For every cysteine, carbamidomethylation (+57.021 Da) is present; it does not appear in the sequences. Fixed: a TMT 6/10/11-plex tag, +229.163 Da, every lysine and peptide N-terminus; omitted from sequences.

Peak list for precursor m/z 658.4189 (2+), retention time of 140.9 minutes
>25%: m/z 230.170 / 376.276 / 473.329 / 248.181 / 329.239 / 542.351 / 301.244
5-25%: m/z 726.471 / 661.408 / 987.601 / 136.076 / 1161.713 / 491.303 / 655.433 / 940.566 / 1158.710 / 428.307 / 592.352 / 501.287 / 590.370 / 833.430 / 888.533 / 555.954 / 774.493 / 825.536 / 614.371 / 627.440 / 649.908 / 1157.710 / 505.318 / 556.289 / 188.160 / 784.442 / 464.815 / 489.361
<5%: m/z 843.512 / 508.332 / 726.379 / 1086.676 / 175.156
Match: VVNLAVDK
Certainty: very high
PTMs: only the fixed ones
Elemental formula: C54[13C]8H108N12[15N]2O16
Calculated monoisotopic mass: 1314.8277 Da
Share of listed intensity explained: 65%
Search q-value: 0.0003
Source protein: WD repeat-containing protein 3 (WDR3, Q9UNX4)
Residues the ladder does not order: none
Fragment ions: [(230.170, "cleaved tag"), (301.244, "a1"), (329.239, "b1"), (376.276, "y1"), (428.307, "b2"), (491.303, "y2"), (542.351, "b3"), (590.370, "y3"), (627.440, "a4"), (649.908, "parent-NH3^2+"), (655.433, "b4"), (661.408, "y4"), (726.471, "b5"), (774.493, "y5"), (825.536, "b6"), (888.533, "y6"), (940.566, "b7"), (987.601, "y7")]

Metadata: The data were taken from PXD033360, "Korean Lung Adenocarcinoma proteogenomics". The sample under study is from Homo sapiens. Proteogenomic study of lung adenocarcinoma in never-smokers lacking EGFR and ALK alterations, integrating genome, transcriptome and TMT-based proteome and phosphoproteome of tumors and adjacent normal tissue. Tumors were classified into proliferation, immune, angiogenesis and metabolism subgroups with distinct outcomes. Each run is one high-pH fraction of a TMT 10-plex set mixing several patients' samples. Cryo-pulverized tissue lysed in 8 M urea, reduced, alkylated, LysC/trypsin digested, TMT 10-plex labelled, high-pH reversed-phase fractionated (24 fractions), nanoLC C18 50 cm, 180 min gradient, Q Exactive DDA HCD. Sample details: material: lung tissue; clinical group: never-smoker lung adenocarcinoma without EGFR or ALK alteration; extract: tryptic peptides, high-pH reversed-phase fraction, global proteome; fraction: 15. enzyme=trypsin. Spectra were acquired by HCD fragmentation; the instrument was Q Exactive.